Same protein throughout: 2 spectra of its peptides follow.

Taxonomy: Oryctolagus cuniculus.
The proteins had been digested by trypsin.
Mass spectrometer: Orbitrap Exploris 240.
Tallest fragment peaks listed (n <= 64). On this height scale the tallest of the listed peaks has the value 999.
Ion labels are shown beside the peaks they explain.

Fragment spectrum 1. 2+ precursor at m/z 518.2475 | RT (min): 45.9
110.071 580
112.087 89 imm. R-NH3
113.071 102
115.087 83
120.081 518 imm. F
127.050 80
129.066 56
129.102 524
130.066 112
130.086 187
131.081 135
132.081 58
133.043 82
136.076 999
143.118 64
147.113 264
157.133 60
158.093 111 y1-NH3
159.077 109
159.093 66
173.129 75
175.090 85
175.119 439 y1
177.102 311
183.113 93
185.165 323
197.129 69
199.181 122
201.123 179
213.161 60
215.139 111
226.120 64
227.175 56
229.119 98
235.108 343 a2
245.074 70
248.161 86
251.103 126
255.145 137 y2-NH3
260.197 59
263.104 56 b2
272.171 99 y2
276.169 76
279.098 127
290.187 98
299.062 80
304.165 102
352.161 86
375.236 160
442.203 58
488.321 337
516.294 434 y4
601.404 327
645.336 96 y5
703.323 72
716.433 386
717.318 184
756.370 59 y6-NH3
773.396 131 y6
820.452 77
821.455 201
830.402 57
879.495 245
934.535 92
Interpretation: DFQEPFPR
Reliability: 99%
Next best: none

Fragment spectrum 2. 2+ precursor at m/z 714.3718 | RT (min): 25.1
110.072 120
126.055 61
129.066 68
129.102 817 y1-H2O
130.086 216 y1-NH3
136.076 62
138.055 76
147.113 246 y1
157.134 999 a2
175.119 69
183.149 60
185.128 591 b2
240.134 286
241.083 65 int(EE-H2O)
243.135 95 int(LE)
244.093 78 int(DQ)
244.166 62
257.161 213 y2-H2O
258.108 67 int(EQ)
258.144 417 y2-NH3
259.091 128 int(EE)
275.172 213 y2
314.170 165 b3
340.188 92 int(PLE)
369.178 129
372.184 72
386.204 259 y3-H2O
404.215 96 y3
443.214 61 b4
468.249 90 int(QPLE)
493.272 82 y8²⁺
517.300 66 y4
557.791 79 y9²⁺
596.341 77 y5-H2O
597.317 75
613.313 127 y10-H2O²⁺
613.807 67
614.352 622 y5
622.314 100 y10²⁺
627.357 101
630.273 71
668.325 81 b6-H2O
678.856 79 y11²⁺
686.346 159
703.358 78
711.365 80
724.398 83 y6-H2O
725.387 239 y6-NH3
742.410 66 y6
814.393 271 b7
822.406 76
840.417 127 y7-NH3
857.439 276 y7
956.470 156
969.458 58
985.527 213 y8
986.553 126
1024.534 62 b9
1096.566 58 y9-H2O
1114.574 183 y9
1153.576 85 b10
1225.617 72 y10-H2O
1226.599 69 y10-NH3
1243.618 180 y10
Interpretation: ALEEKDQPLEQK
Reliability: 99%
Next best: none

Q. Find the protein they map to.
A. Microtubule associated protein 1A (MAP1A, G1SNP7).